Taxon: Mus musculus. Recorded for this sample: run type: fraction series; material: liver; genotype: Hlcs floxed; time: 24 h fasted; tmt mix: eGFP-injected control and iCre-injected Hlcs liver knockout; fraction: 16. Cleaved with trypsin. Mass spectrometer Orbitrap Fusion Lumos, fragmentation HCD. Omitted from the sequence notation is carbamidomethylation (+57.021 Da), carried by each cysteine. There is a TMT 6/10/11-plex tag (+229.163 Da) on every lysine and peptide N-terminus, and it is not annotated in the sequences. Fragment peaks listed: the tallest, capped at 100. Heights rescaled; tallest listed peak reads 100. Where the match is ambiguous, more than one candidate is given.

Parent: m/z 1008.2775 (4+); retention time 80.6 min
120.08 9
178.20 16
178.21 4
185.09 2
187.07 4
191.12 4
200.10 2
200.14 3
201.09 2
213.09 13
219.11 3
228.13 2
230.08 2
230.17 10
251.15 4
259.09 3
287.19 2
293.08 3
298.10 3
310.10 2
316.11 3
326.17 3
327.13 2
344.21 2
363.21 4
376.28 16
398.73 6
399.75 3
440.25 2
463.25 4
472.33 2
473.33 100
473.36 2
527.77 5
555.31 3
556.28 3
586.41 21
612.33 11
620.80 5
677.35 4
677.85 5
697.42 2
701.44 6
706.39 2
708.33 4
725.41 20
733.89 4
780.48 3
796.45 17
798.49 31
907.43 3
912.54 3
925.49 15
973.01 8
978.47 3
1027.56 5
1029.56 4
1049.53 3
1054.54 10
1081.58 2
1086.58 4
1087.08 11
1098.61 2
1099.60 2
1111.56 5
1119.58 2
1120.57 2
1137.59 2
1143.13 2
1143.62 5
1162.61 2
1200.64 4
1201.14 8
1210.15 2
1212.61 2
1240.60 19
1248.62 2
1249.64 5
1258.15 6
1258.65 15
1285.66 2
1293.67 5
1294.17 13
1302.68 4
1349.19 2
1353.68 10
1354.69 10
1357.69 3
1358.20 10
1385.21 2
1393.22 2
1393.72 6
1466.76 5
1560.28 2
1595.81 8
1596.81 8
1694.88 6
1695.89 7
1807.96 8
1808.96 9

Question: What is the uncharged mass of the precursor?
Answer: 4029.081 Da, found by subtracting 1.00728 from the m/z and multiplying the difference by 4.

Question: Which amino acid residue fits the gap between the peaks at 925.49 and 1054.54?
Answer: The observed gap, 129.05, agrees with the residue mass of glutamate (E), 129.04.

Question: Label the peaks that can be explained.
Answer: 376.28 (y1 +K) | 473.33 (y2 +P) | 586.41 (y3 +I) | 701.44 (y4 +D) | 798.49 (y5 +P) | 399.75 (y5^2) | 912.54 (y6 +N) | 1027.56 (y7 +D) | 1098.61 (y8 +A) | 287.19 (b1 +G) | 344.21 (b2 +G) | 555.31 (b5 +PGG) | 612.33 (b6 +G) | 725.41 (b7 +L) | 796.45 (b8 +A) | 925.49 (b9 +E) | 1054.54 (b10 +E) | 1111.56 (b11 +G) | 1240.60 (b12 +E) | 1353.68 (b13 +L) | 1466.76 (b14 +I) | 1595.81 (b15 +E) | 1694.88 (b16 +V) | 1807.96 (b17 +I) | 973.01 (b18^2 +H) | 1029.56 (b19^2 +L) | 1086.58 (b20^2 +N) | 1143.13 (b21^2 +L) | 1200.64 (b22^2 +D) | 1258.15 (b23^2 +D) | 1293.67 (b24^2 +A) | 1357.69 (b25^2 +Q) | 1393.22 (b26^2 +A) | 780.48 (y5-18) | 1081.58 (y8-17) | 1249.64 (b23-17^2) | 1349.19 (b25-17^2) | 697.42 (a7) | 1212.61 (a12) | 185.09 (internal PD-28) | 187.07 (internal EG) | 191.12 (internal AF-28) | 200.10 (internal AQ) | 200.14 (internal LN-28) | 201.09 (internal AE) | 213.09 (internal PD) | 219.11 (internal AF) | 228.13 (internal LN) | 230.08 (internal DN) | 251.15 (internal IH) | 259.09 (internal EE) | 298.10 (internal EEG-18) | 316.11 (internal EEG) | 326.17 (internal PDI) | 327.13 (internal DNP) | 120.08 (F immonium) | 230.17 (intact tag) | 1143.62 (b21^2+i) | 1201.14 (b22^2+i) | 1258.65 (b23^2+i) | 1294.17 (b24^2+i) | 1354.69 (b13+i) | 1393.72 (b26^2+i) | 1596.81 (b15+i) | 1695.89 (b16+i) | 1808.96 (b17+i)

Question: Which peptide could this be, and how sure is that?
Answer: GGPGGGLAEEGELIEVIHLNLDDAQAFADNPDIPK (confidence 0.99)